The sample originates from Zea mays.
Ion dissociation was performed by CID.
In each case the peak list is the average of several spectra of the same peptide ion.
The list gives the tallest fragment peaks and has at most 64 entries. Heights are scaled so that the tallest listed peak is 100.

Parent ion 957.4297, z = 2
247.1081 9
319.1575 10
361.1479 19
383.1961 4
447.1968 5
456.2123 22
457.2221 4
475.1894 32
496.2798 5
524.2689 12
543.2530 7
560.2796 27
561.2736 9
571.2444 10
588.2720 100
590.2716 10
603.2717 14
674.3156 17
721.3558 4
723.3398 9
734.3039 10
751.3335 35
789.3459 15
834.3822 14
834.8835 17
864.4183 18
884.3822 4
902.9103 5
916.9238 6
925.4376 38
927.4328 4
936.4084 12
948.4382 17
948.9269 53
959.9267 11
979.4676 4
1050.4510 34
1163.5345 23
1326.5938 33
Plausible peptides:
- M[+15.9949]VNNIYLNM[+15.9949]DAFHGDK | firm, 99%
Mods: oxidation on M1 and oxidation on M9
Theoretical neutral mass: 1912.8448 Da
Share of listed intensity explained: 84%
Bond coverage: 12 of 15
Order taken from the database: M1-V2, N8-M9, G14-D15
What each peak is: 588.2720 [b5]; 948.9269 [parent-NH3++]; 751.3335 [b6]; 1050.4510 [y9]; 1326.5938 [y11]; 475.1894 [b4]; 560.2796 [a5]; 1163.5345 [y10]; 456.2123 [y4]; 361.1479 [b3]; 864.4183 [b7]; 674.3156 [y6]; 834.8835 [y14++ isotope]; 948.4382 [parent-H2O++]; 789.3459 [y7]; 834.3822 [y14++]; 603.2717 [y5]; 524.2689 [b5-CH4SO]; 571.2444 [b5-NH3]; 319.1575 [y3]; 734.3039 [b6-NH3]; 723.3398 [a6]; 561.2736 [a5 isotope]; 247.1081 [b2]; 447.1968 [a4]; 884.3822 [b15++]; 457.2221 [y4 isotope]